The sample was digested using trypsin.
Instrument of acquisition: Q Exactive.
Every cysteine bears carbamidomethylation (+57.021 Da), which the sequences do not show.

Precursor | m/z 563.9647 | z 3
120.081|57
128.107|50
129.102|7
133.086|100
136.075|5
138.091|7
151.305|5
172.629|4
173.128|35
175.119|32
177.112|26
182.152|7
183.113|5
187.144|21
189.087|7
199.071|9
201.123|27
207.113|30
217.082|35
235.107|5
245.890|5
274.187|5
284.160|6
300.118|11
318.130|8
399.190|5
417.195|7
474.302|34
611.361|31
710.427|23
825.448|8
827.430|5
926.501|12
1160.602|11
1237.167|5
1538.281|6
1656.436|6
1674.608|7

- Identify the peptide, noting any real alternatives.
  VTDTISFTDVHSIVR - 99%

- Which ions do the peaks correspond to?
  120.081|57 immonium F
128.107|50 none
129.102|7 none
133.086|100 none
136.075|5 none
138.091|7 none
151.305|5 none
172.629|4 none
173.128|35 a2
175.119|32 y1
177.112|26 none
182.152|7 none
183.113|5 b2-H2O
187.144|21 none
189.087|7 internal-TD-CO
199.071|9 internal-TD-H2O
201.123|27 b2
207.113|30 internal-SF-CO
217.082|35 internal-TD
235.107|5 internal-SF
245.890|5 none
274.187|5 y2
284.160|6 none
300.118|11 internal-TDT-H2O
318.130|8 internal-TDT
399.190|5 b4-H2O
417.195|7 b4
474.302|34 y4
611.361|31 y5
710.427|23 y6
825.448|8 y7
827.430|5 none
926.501|12 y8
1160.602|11 y10
1237.167|5 none
1538.281|6 none
1656.436|6 none
1674.608|7 none

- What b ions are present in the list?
  b2 and b4.